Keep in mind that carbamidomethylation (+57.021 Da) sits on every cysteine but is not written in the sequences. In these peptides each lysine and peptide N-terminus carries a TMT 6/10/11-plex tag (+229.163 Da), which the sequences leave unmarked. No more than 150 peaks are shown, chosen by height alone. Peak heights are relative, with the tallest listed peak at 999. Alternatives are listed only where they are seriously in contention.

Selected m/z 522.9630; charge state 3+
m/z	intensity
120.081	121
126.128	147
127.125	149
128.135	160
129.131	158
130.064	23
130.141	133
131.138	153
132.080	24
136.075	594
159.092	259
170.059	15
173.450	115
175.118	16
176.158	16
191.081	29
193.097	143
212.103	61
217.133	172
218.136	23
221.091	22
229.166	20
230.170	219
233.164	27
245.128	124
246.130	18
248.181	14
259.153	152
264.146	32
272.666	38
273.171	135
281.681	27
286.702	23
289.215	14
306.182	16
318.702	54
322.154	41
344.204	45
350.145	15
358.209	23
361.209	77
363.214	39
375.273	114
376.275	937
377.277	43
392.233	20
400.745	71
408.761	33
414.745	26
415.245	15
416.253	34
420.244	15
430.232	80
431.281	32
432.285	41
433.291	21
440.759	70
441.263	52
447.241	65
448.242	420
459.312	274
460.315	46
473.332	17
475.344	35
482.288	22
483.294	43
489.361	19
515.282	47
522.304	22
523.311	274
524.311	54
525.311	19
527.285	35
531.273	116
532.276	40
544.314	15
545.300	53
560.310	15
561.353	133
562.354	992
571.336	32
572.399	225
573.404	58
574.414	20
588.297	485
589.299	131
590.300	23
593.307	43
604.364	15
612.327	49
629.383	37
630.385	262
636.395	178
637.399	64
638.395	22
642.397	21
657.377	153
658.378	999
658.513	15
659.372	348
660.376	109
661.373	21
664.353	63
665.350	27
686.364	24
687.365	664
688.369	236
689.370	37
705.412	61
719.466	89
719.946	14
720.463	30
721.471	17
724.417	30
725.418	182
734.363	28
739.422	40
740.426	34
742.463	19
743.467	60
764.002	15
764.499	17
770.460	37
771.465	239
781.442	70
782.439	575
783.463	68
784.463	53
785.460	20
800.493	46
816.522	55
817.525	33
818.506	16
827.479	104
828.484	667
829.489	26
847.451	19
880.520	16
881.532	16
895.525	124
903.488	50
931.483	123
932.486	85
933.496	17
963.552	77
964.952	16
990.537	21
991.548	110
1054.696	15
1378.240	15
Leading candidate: WDGVPFLM[Oxidation]K
Confidence: secure
Mods: oxidation on M8
Calculated monoisotopic mass: 1565.8682 Da
Precursor mass error: -0.6 ppm
Intensity explained: 41%
Order taken from the database: L7-M8
Fragment matches: 376.275 y1, 636.395 y3, 318.702 y3^2+, 783.463 y4, 392.233 y4^2+, 880.520 y5, 440.759 y5^2+, 416.253 b1, 531.273 b2, 588.297 b3, 687.365 b4, 931.483 b6, 459.312 y2-CH4SO, 572.399 y3-CH4SO, 286.702 y3-CH4SO^2+, 719.466 y4-CH4SO, 816.522 y5-CH4SO, 408.761 y5-CH4SO^2+, 560.310 a3, 659.372 a4, 903.488 a6, 120.081 imm(F), 159.092 imm(W), 230.170 cleaved tag, 126.128 reporter ion, 127.125 reporter ion, 128.135 reporter ion, 129.131 reporter ion, 130.141 reporter ion, 131.138 reporter ion, 377.277 y1 isotope, 441.263 y5^2+ isotope, 460.315 y2-CH4SO isotope, 532.276 b2 isotope, 573.404 y3-CH4SO isotope, 589.299 b3 isotope, 590.300 b3 2nd isotope, 637.399 y3 isotope, 660.376 a4 isotope, 661.373 a4 2nd isotope, 688.369 b4 isotope, 689.370 b4 2nd isotope, 720.463 y4-CH4SO isotope, 721.471 y4-CH4SO 2nd isotope, 784.463 y4 isotope, 785.460 y4 2nd isotope, 817.525 y5-CH4SO isotope, 932.486 b6 isotope, 933.496 b6 2nd isotope

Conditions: The sample derives from Arabidopsis thaliana. The sample: material: seedling. Digestion protease: trypsin. Which instrument and fragmentation? Q Exactive and HCD.